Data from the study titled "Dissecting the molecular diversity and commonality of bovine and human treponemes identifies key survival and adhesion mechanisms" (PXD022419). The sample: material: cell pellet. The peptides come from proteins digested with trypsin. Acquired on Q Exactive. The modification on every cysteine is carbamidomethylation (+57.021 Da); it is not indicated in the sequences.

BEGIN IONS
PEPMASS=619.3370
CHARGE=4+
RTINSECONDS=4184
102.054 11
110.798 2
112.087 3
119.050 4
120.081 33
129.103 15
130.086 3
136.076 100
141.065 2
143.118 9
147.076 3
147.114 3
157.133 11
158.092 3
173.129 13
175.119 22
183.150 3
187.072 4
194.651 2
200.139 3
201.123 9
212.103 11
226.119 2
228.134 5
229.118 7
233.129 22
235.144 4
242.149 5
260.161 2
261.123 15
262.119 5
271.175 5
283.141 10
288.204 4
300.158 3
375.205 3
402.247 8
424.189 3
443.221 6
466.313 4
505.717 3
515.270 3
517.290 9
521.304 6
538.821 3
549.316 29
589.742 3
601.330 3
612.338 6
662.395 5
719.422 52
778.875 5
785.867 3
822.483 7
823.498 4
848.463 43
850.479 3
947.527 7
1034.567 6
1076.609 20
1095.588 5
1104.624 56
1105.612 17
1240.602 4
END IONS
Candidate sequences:
* IQDVRPIPNAPYYVEGIFNLR	confident
Calculated monoisotopic mass: 2473.3118 Da
Mass error: +2.9 ppm
Explained intensity: 75%
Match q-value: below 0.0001
Measured neutral mass: 2473.319 Da
Peak annotations: 102.05 [Imm-E] | 112.09 [Imm-R-17] | 120.08 [Imm-F] | 136.08 [Imm-Y] | 158.09 [y1-17] | 175.12 [y1] | 187.07 [internal EG] | 200.14 [internal NL-28] | 201.12 [internal VE-28] | 212.10 [internal PN] | 228.13 [internal NL] | 229.12 [internal VE] | 233.13 [internal PY-28] | 242.15 [b2] | 261.12 [internal PY] | 262.12 [internal FN] | 271.18 [y2-17] | 283.14 [internal PNA] | 288.20 [y2] | 375.21 [internal IFN] | 402.25 [y3] | 424.19 [internal PYY] | 466.31 [internal VRPI] | 517.29 [b9(2+)] | 549.32 [y4] | 601.33 [b11(2+)] | 612.34 [b5] | 662.40 [y5] | 719.42 [y6] | 822.48 [b7] | 848.46 [y7] | 947.53 [y8] | 1104.62 [b10]